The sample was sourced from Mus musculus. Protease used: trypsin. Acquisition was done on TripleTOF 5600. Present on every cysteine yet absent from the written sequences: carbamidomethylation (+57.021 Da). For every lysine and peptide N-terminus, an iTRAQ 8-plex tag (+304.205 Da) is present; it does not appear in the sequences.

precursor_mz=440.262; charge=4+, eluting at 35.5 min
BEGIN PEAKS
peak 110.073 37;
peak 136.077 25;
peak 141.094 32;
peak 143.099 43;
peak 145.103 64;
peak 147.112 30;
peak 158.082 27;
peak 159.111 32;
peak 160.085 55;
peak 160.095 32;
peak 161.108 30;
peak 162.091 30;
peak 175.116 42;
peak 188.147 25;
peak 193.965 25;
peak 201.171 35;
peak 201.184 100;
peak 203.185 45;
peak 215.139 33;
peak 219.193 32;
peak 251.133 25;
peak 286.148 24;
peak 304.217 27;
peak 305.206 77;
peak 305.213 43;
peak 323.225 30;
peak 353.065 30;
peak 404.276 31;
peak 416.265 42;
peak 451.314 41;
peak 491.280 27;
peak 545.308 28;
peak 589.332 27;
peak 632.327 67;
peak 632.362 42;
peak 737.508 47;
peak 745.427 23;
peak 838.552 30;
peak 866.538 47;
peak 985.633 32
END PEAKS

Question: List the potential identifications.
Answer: KEFLSELQR (confidence 99%)

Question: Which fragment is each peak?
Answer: 175.116 -> y1 | 286.148 -> y2-NH3 | 305.213 -> intact tag | 416.265 -> y3 | 545.308 -> y4 | 632.327 -> y5 | 737.508 -> b1 | 745.427 -> y6 | 838.552 -> a2 | 985.633 -> a3

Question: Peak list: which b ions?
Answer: b1.

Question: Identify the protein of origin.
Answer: Septin-8 (Septin8, Q8CHH9), residues 331 to 339.